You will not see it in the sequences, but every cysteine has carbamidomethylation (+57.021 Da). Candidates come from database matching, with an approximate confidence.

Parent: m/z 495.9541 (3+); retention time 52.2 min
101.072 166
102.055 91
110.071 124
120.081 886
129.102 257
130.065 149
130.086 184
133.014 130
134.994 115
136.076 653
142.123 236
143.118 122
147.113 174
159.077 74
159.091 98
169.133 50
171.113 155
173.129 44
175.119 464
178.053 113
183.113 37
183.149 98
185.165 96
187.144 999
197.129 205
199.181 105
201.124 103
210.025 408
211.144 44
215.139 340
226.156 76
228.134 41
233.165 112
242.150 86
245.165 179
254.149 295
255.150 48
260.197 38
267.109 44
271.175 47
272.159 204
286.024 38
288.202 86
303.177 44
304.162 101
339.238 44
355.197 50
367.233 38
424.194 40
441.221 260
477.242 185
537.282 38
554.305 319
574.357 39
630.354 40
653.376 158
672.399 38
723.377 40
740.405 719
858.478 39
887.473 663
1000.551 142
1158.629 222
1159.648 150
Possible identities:
1) ITIGTLFSVLHER (0.99)
PTMs: none
Theoretical neutral mass: 1484.8351 Da
Precursor mass error: +3.6 ppm
Share of listed intensity explained: 59%
Taxon: Homo sapiens
Stretches of unproven order: I1-T2, G4-T5
Matched peaks:
101.072 166 ?
102.055 91 immonium E
110.071 124 immonium H
120.081 886 immonium F
129.102 257 ?
130.065 149 ?
130.086 184 ?
133.014 130 ?
134.994 115 ?
136.076 653 ?
142.123 236 ?
143.118 122 internal-IG-CO
147.113 174 ?
159.077 74 internal-GT
159.091 98 ?
169.133 50 ?
171.113 155 internal-IG
173.129 44 ?
175.119 464 y1
178.053 113 ?
183.113 37 ?
183.149 98 ?
185.165 96 ?
187.144 999 a2
197.129 205 b2-H2O
199.181 105 ?
201.124 103 ?
210.025 408 ?
211.144 44 ?
215.139 340 b2
226.156 76 ?
228.134 41 ?
233.165 112 ?
242.150 86 ?
245.165 179 ?
254.149 295 internal-TIG-H2O
255.150 48 ?
260.197 38 ?
267.109 44 internal-HE
271.175 47 ?
272.159 204 internal-TIG
286.024 38 ?
288.202 86 ?
303.177 44 ?
304.162 101 y2
339.238 44 ?
355.197 50 ?
367.233 38 b4-H2O
424.194 40 y3-NH3
441.221 260 y3
477.242 185 ?
537.282 38 y4-NH3
554.305 319 y4
574.357 39 ?
630.354 40 ?
653.376 158 y5
672.399 38 ?
723.377 40 y6-NH3
740.405 719 y6
858.478 39 ?
887.473 663 y7
1000.551 142 y8
1158.629 222 y10
1159.648 150 ?

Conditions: The sample analysed here came from Homo sapiens. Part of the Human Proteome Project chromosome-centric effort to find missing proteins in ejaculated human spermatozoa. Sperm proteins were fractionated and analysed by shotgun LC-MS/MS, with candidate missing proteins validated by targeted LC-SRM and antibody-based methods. Sample details: material: ejaculated spermatozoa. Protease: trypsin. Ions fragmented via HCD.